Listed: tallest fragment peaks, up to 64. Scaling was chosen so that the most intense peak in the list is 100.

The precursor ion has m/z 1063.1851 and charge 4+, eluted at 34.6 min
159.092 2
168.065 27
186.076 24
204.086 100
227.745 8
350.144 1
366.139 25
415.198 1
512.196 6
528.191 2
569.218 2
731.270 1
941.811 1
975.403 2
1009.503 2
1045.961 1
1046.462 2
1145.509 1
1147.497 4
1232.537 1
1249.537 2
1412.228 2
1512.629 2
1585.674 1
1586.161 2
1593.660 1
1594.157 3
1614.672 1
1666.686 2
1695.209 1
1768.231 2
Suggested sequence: LDWLGNC[Carbamidomethyl]SGLNDESYGYK, glycosylated (about 2159 Da of glycan, composition uncertain)
ID confidence: 0.90
Peak assignments:
y8 975.40
y10 1145.51
y11 1232.54
b3 415.20
oxonium HexNAc-2H2O 168.07
oxonium HexNAc-H2O 186.08
oxonium HexNAc 204.09
oxonium HexHexNAc 366.14
oxonium HexHexNAcFuc 512.20
oxonium Hex2HexNAc 528.19
Y0²⁺ 1045.96
Y1²⁺ 1147.50
immonium W 159.09
Y0²⁺ iso1 1046.46

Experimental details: Peptides were produced with trypsin as the protease. MS2 fragmentation method: HCD.